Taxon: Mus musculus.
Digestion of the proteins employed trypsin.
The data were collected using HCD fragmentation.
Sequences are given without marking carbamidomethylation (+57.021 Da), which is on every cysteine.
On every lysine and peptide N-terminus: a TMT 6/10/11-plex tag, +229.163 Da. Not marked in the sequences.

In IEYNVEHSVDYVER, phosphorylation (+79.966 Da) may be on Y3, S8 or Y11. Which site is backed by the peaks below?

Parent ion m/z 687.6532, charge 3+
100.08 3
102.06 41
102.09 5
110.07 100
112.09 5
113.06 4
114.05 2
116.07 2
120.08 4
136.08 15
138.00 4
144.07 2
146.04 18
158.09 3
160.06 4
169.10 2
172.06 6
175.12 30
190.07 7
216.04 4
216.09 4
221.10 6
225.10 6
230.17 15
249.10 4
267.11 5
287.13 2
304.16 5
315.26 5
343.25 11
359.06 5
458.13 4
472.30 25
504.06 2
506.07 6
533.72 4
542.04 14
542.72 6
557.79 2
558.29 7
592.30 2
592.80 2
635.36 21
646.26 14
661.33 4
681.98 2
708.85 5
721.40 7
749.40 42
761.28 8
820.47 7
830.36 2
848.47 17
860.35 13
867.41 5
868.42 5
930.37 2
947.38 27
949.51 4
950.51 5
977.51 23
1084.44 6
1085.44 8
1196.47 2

The observation of y4 at 646.26, y5 at 761.28 and y6 at 860.35 is consistent with Y11 and inconsistent with S8. Agreement with b4 at 749.40, y7 at 947.38 and b6 at 977.51 is found for Y11 but not for Y3. Y11 is the modified position, so the peptide reads IEYNVEHSVDY(ph)VER.

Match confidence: firm
Fragment matches: 110.07: imm H, 749.40: b4, 102.06: imm E, 175.12: y1, 947.38: y7, 472.30: b2, 977.51: b6, 635.36: b3, 848.47: b5, 136.08: imm Y, 230.17: whole tag, 646.26: y4, 860.35: y6, 343.25: b1, 761.28: y5, 721.40: a4, 820.47: a5, 225.10: internal HS, 542.72: y8 2+, 1084.44: y8, 112.09: imm R-NH3, 267.11: internal EH, 304.16: y2, 315.26: a1, 359.06: internal DY(ph), 249.10: internal EH-H2O, 216.04: imm Y(ph), 533.72: y8-H2O 2+, 458.13: internal VDY(ph), 949.51: a6, 158.09: y1-NH3, 592.80: b8-H2O 2+ iso1, 592.30: b8-H2O 2+, 681.98: parent-NH3 3+, 557.79: b7 2+, 1196.47: y9-NH3, 287.13: y2-NH3